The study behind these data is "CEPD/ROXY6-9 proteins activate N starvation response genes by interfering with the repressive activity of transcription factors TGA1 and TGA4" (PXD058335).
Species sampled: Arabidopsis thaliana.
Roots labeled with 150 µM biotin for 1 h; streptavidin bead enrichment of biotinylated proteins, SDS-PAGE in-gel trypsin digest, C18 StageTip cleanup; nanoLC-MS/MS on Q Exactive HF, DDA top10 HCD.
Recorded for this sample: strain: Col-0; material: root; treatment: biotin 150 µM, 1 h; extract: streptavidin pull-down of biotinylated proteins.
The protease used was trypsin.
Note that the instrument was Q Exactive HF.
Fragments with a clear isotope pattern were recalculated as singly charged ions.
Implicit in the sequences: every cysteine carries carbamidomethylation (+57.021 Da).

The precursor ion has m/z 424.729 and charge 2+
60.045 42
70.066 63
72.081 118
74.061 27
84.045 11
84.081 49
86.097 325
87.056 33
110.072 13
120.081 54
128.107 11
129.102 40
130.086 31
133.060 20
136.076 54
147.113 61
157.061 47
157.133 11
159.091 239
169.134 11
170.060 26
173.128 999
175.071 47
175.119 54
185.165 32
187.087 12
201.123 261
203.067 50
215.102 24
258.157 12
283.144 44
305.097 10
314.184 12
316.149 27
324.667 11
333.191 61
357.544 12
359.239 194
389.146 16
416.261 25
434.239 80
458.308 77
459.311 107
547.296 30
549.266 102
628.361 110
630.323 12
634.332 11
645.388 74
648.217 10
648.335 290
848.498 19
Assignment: SLVDTWK
How sure: confident, 99%
Modifications: none; Chemical formula: C39H61N9O12; Backbone bonds with an ion: 5 of 6; Neutral mass: 847.443 Da; Residues the ladder does not order: S1-L2
Fragment assignments:
60.045 42 a1
70.066 63 ?
72.081 118 imm(V)
74.061 27 imm(T)
84.045 11 ?
84.081 49 imm(K-17)
86.097 325 imm(L/I)
87.056 33 ?
110.072 13 ?
120.081 54 ?
128.107 11 ?
129.102 40 y1-18
130.086 31 y1-17
133.060 20 ?
136.076 54 ?
147.113 61 y1
157.061 47 ?
157.133 11 ?
159.091 239 imm(W)
169.134 11 ?
170.060 26 ?
173.128 999 a2
175.071 47 ?
175.119 54 ?
185.165 32 ?
187.087 12 ?
201.123 261 b2
203.067 50 ?
215.102 24 internal VD
258.157 12 ?
283.144 44 ?
305.097 10 ?
314.184 12 ?
316.149 27 internal VDT
324.667 11 y5^2
333.191 61 y2
357.544 12 ?
359.239 194 ?
389.146 16 ?
416.261 25 ?
434.239 80 y3
458.308 77 ?
459.311 107 ?
547.296 30 ?
549.266 102 y4
628.361 110 ?
630.323 12 y5-18
634.332 11 ?
645.388 74 ?
648.217 10 ?
648.335 290 y5
848.498 19 ?